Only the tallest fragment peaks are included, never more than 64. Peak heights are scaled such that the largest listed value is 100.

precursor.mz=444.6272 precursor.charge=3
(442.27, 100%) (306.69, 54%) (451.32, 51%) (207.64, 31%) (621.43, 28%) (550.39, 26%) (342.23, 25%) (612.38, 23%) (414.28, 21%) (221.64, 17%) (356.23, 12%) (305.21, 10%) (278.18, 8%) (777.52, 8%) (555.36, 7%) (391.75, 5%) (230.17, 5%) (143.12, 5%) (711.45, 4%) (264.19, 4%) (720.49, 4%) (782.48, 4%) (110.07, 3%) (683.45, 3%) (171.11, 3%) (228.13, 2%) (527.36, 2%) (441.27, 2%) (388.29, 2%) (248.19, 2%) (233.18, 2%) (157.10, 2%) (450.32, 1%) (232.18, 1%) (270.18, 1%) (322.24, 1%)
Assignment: [TMTpro]-HIGVAVK[TMTpro] (confidence 99%)
Modified residues: a TMTpro tag on the N-terminus and a TMTpro tag on K7
Chemical formula: C49[13C]14H108N12[15N]4O14
Monoisotopic mass: 1330.8582 Da
Share of listed intensity explained: 84%
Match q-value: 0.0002
Source protein: Nuclear factor 1 C-type (Nfic, P70255)
Protein positions: 168-174
Species: Mus musculus
Neutral mass: 1330.860 Da
Cleavage: one end was not made by the enzyme
Fragment ions:
(442.27, 100%)[b1] (306.69, 54%)[b3^2] (451.32, 51%)[y1] (207.64, 31%)[?] (621.43, 28%)[y3] (550.39, 26%)[y2] (342.23, 25%)[?] (612.38, 23%)[b3] (414.28, 21%)[a1] (221.64, 17%)[b1^2] (356.23, 12%)[b4^2] (305.21, 10%)[cleaved tag] (278.18, 8%)[b2^2] (777.52, 8%)[y5] (555.36, 7%)[b2] (391.75, 5%)[b5^2] (230.17, 5%)[?] (143.12, 5%)[IG-28 internal] (711.45, 4%)[b4] (264.19, 4%)[?] (720.49, 4%)[y4] (782.48, 4%)[b5] (110.07, 3%)[imm. H] (683.45, 3%)[a4] (171.11, 3%)[IG internal] (228.13, 2%)[GVA internal] (527.36, 2%)[a2] (441.27, 2%)[?] (388.29, 2%)[?] (248.19, 2%)[?] (233.18, 2%)[?] (157.10, 2%)[GV internal] (450.32, 1%)[?] (232.18, 1%)[?] (270.18, 1%)[IGV internal] (322.24, 1%)[?]

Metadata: Source species: Mus musculus. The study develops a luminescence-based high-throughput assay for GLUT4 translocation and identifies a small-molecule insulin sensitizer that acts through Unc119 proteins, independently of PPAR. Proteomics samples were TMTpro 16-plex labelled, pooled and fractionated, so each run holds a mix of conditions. Sample conditions: multiplex: pooled TMTpro-16plex channels of mixed experimental conditions. Proteins were digested with trypsin. For these measurements the instrument was Orbitrap Eclipse and fragmentation was done by HCD.